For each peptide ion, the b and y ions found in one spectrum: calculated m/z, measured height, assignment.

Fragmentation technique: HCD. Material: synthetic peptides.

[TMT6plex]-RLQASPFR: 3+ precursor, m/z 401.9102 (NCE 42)
175.119 = 100 y1
193.639 = 31 b1 2+
210.124 = 23 y3 2+
250.181 = 6 b2 2+
253.640 = 1 y4 2+
314.211 = 28 b3 2+
322.187 = 19 y2
349.729 = 21 b4 2+
386.271 = 3 b1
393.245 = 49 b5 2+
419.240 = 31 y3
441.772 = 3 b6 2+
499.355 = 18 b2
506.272 = 14 y4
577.309 = 11 y5
627.414 = 2 b3
698.451 = 2 b4
705.368 = 4 y6
785.483 = 2 b5
818.452 = 5 y7

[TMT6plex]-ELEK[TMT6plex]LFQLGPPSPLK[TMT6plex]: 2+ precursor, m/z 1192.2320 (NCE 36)
359.213 = 17 b1
376.276 = 71 y1
472.297 = 9 b2
586.413 = 95 y3
601.339 = 22 b3
673.445 = 14 y4
673.908 = 14 b7 2+
730.450 = 10 b8 2+
758.961 = 23 b9 2+
770.497 = 32 y5
807.487 = 6 b10 2+
867.550 = 100 y6
899.529 = 9 b12 2+
924.572 = 91 y7
956.587 = 8 y13 2+
958.597 = 51 b4
1004.598 = 6 b14 2+
1013.129 = 19 y14 2+
1037.656 = 33 y8
1071.681 = 44 b5
1165.714 = 11 y9
1218.750 = 43 b6
1312.783 = 21 y10
1346.808 = 72 b7
1425.867 = 6 y11
1459.892 = 43 b8
1516.914 = 48 b9

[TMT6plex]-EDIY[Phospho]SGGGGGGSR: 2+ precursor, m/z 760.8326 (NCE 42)
175.119 = 35 y1
262.151 = 6 y2
319.172 = 6 y3
359.213 = 32 b1
376.194 = 6 y4
433.215 = 8 y5
474.240 = 100 b2
490.237 = 9 y6
547.258 = 13 y7
587.324 = 24 b3
604.280 = 14 y8
691.312 = 15 y9
830.353 = 10 b4
917.385 = 6 b5
934.341 = 5 y10
974.407 = 3 b6
1031.428 = 6 b7
1047.426 = 22 y11
1088.450 = 3 b8
1145.471 = 7 b9
1162.453 = 5 y12

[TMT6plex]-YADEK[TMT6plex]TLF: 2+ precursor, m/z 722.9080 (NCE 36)
279.170 = 1 y2
393.234 = 43 b1
464.271 = 21 b2
533.303 = 32 b5 2+
579.298 = 100 b3
583.827 = 52 b6 2+
640.369 = 38 b7 2+
708.340 = 29 b4
737.476 = 21 y4
866.518 = 40 y5
981.545 = 18 y6
1052.583 = 28 y7

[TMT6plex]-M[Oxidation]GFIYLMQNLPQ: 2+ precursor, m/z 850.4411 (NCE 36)
147.076 = 24 y1
244.129 = 100 y2
357.213 = 3 y3
377.206 = 2 b1
434.227 = 1 b2
581.295 = 9 b3
694.380 = 22 b4
857.443 = 32 b5
970.527 = 24 b6
1101.567 = 8 b7
1229.626 = 3 b8
1343.669 = 5 b9

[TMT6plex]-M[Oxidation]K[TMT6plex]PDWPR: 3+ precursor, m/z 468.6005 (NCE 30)
175.119 = 21 y1
272.172 = 5 y2
367.735 = 6 b2 2+
458.251 = 100 y3
473.775 = 70 b4 2+
514.298 = 10 y6 2+
566.815 = 15 b5 2+
670.331 = 10 y5

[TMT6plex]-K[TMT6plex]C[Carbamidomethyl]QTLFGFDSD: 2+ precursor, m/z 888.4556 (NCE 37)
134.045 = 4 y1
221.077 = 16 y2
336.104 = 4 y3
483.172 = 1 y4
540.194 = 1 y5
545.328 = 100 b5 2+
587.428 = 17 b1
618.862 = 54 b6 2+
647.373 = 62 b7 2+
687.262 = 2 y6
720.907 = 10 b8 2+
747.459 = 5 b2
778.421 = 50 b9 2+
821.937 = 4 b10 2+
875.517 = 12 b3
976.565 = 20 b4
1089.649 = 13 b5
1236.718 = 6 b6
1293.739 = 5 b7

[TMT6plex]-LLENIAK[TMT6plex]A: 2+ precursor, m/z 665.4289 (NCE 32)
343.254 = 53 b1
447.313 = 19 y2
456.338 = 36 b2
518.350 = 41 y3
585.381 = 30 b3
620.905 = 100 b7 2+
631.434 = 15 y4
699.424 = 21 b4
745.477 = 33 y5
812.508 = 26 b5
874.520 = 39 y6
883.545 = 16 b6
987.604 = 57 y7

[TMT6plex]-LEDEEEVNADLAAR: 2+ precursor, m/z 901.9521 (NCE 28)
175.119 = 24 y1
246.156 = 3 y2
317.193 = 6 y3
343.254 = 23 b1
430.277 = 100 y4
472.297 = 20 b2
545.304 = 4 y5
587.324 = 54 b3
616.341 = 3 y6
716.366 = 12 b4
730.384 = 8 y7
829.453 = 13 y8
845.409 = 13 b5
958.495 = 9 y9
974.452 = 21 b6
1073.520 = 10 b7
1087.538 = 7 y10
1187.563 = 4 b8
1216.580 = 21 y11
1258.600 = 3 b9
1331.607 = 7 y12
1373.627 = 20 b10
1460.650 = 7 y13
1486.711 = 2 b11
1557.748 = 1 b12
1628.785 = 2 b13

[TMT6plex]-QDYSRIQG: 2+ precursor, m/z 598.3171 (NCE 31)
204.098 = 14 y2
317.182 = 5 y3
358.229 = 20 b1
440.230 = 38 b5 2+
473.256 = 75 b2
496.772 = 8 b6 2+
560.315 = 8 y5
560.801 = 30 b7 2+
636.319 = 31 b3
723.378 = 100 y6
838.405 = 36 y7
879.452 = 3 b5

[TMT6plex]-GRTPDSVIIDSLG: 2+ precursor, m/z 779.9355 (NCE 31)
189.123 = 4 y2
276.155 = 2 y3
422.230 = 2 b6 2+
443.293 = 2 b2
471.764 = 10 b7 2+
504.266 = 1 y5
528.306 = 30 b8 2+
584.848 = 23 b9 2+
642.361 = 100 b10 2+
685.878 = 54 b11 2+
742.420 = 20 b12 2+
756.420 = 8 b5
942.521 = 4 b7
1055.605 = 6 b8
1168.689 = 3 b9
1283.716 = 4 b10
1370.748 = 2 b11

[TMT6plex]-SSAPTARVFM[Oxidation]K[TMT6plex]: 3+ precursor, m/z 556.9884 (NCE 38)
317.202 = 22 b1
335.693 = 10 y3 2+
376.276 = 45 y1
385.228 = 1 y4 2+
404.234 = 21 b2
450.759 = 61 b7 2+
475.271 = 100 b3
498.797 = 2 y6 2+
500.293 = 9 b8 2+
523.311 = 21 y2
573.827 = 8 b9 2+
597.847 = 7 y8 2+
633.366 = 5 y9 2+
647.345 = 4 b10 2+
670.380 = 24 y3
673.372 = 35 b5
676.882 = 10 y10 2+
744.409 = 15 b6
769.448 = 9 y4